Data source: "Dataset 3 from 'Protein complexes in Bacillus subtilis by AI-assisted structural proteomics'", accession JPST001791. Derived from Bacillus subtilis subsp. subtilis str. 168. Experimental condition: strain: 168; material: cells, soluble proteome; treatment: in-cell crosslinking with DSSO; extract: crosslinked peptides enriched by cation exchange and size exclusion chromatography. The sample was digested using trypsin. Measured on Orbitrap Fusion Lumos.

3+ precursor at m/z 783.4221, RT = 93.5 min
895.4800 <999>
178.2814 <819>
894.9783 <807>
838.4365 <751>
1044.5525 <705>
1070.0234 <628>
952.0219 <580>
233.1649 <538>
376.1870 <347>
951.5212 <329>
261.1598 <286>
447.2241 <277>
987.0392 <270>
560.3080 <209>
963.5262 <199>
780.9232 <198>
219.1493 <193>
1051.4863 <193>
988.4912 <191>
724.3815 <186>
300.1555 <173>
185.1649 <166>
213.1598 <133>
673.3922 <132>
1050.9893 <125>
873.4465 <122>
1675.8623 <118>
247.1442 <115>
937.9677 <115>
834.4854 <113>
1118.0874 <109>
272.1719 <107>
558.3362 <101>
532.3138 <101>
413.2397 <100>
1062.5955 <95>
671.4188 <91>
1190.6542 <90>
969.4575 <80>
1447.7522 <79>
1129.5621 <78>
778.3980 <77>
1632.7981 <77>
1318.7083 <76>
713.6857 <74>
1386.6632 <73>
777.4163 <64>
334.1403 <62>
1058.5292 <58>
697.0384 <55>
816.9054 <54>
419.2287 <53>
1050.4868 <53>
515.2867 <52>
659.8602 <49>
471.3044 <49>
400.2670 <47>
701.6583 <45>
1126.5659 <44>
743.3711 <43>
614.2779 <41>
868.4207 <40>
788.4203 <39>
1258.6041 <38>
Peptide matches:
  LFDALIDIEQQVEYLSAKPR [99%]
PTMs: none
Elemental formula: C107H170N26O33
Monoisotopic mass: 2347.2424 Da
Precursor error: +0.9 ppm
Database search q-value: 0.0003
Protein match: DNA methyltransferase A (dnmA, O31504)
Residues: 70-89
Species: Bacillus subtilis
Annotated peaks:
233.1649 → a2
261.1598 → b2
272.1719 → y2
300.1555 → int. DAL
334.1403 → int. FDA
376.1870 → b3
400.2670 → y3
413.2397 → int. DALI
419.2287 → a4
447.2241 → b4
471.3044 → y4
532.3138 → a5
558.3362 → y5
560.3080 → b5
659.8602 → y11^2
671.4188 → y6
673.3922 → b6
724.3815 → y12^2
777.4163 → parent-H2O^3
780.9232 → y13^2
788.4203 → b7
834.4854 → y7
838.4365 → y14^2
894.9783 → y15^2
895.4800 → y15^2 13C
951.5212 → y16^2
952.0219 → y16^2 13C
963.5262 → y8
987.0392 → y17^2
1044.5525 → y18^2
1062.5955 → y9
1118.0874 → y19^2
1190.6542 → y10
1318.7083 → y11
1447.7522 → y12
1675.8623 → y14